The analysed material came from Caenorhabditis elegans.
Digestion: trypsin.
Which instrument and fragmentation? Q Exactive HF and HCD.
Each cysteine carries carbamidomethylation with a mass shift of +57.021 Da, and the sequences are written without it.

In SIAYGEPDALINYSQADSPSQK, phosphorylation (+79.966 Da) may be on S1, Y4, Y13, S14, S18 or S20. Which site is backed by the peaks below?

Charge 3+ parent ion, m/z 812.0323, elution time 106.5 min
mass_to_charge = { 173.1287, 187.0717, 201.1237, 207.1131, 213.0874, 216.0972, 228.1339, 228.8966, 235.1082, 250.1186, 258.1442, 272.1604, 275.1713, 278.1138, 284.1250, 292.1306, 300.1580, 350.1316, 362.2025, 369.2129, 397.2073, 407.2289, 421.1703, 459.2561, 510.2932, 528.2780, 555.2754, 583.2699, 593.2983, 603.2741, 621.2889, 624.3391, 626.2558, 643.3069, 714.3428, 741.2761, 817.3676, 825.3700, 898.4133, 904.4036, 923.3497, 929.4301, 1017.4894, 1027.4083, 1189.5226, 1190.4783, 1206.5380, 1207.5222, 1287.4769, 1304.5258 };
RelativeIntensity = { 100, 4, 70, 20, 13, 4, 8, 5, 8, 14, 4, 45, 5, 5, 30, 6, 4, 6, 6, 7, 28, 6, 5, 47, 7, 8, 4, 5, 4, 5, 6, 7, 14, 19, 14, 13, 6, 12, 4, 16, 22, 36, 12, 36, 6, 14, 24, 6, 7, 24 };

The site that agrees with y(3) at 362.2025 and y(4) at 459.2561 is S18 and not S20. Fits S18, not S14: y(5) at 626.2558 and y(6) at 741.2761. The fragment evidence, y(5) at 626.2558, y(6) at 741.2761 and y(9) at 1027.4083, agrees with S18 but not with Y13. The site is S18, that is, SIAYGEPDALINYSQADS(+79.97)PSQK.

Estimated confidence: confident
What each peak is:
- 275.1713: y(2)
- 362.2025: y(3)
- 459.2561: y(4)
- 626.2558: y(5)
- 741.2761: y(6)
- 1027.4083: y(9)
- 1190.4783: y(10)
- 1304.5258: y(11)
- 201.1237: b(2)
- 272.1604: b(3)
- 621.2889: b(6)
- 904.4036: b(9)
- 1017.4894: b(10)
- 258.1442: y(2)-NH3
- 528.2780: y(5)-H3PO4
- 643.3069: y(6)-H3PO4
- 714.3428: y(7)-H3PO4
- 923.3497: y(8)-NH3
- 929.4301: y(9)-H3PO4
- 1206.5380: y(11)-H3PO4
- 1287.4769: y(11)-NH3
- 603.2741: b(6)-H2O
- 173.1287: a(2)
- 187.0717: int(GE)
- 207.1131: int(AY-CO)
- 213.0874: int(PD)
- 216.0972: int(SQ)
- 228.1339: int(IN)
- 235.1082: int(AY)
- 250.1186: int(NY-CO)
- 278.1138: int(NY)
- 284.1250: int(GEP)
- 292.1306: int(AYG)
- 300.1580: int(DAL)
- 350.1316: int(YGE)
- 397.2073: int(PDAL)
- 421.1703: int(AYGE)
- 510.2932: int(PDALI)
- 624.3391: int(PDALIN)